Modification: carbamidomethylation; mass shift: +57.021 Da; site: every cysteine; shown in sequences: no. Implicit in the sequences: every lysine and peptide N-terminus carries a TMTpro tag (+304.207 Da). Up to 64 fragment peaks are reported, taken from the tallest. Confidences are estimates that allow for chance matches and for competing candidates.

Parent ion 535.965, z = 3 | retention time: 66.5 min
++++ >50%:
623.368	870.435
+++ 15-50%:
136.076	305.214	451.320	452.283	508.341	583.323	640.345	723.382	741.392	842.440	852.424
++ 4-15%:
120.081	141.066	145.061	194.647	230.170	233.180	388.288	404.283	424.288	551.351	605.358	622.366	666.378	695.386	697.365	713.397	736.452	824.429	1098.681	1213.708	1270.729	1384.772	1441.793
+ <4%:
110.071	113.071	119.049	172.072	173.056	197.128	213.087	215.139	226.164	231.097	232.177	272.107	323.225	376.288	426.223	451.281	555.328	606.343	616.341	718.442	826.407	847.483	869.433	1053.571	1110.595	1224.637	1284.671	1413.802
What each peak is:
- y1, 451.320
- y1++, 226.164
- y2, 508.341
- y3, 623.368
- y4, 736.452
- b1, 452.283
- b2, 583.323
- b3, 640.345
- b4, 741.392
- b5, 870.435
- y3-H2O, 605.358
- y3-NH3, 606.343
- y4-H2O, 718.442
- y5-H2O, 847.483
- b4-H2O, 723.382
- b5-H2O, 852.424
- a1, 424.288
- a2, 555.328
- a4, 713.397
- a5, 842.440
- int(N[+0.9840]G-CO), 145.061
- int(N[+0.9840]G), 173.056
- int(TE-H2O), 213.087
- int(TE), 231.097
- Imm-F, 120.081
- whole tag, 305.214
Sequences that fit:
  FMGTELN[+0.9840]GK (0.99)
Modified residues: deamidation on N7; Calculated monoisotopic mass: 1604.8729 Da; Intensity explained: 72%; Bonds covered: 8 of 8; Protein match: D-3-phosphoglycerate dehydrogenase (Phgdh, O08651); Observed mass: 1604.873 Da; Residues whose order the peaks leave open: none

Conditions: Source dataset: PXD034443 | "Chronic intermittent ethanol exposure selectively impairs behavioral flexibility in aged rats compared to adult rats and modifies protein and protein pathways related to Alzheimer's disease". The origin of the sample is Rattus norvegicus. The sample: material: hippocampus; time: aged (70 weeks old at start); tmt mix: ethanol gavage and water gavage rats; fraction: 6. Digestion was done with trypsin. The instrument used was Q Exactive HF.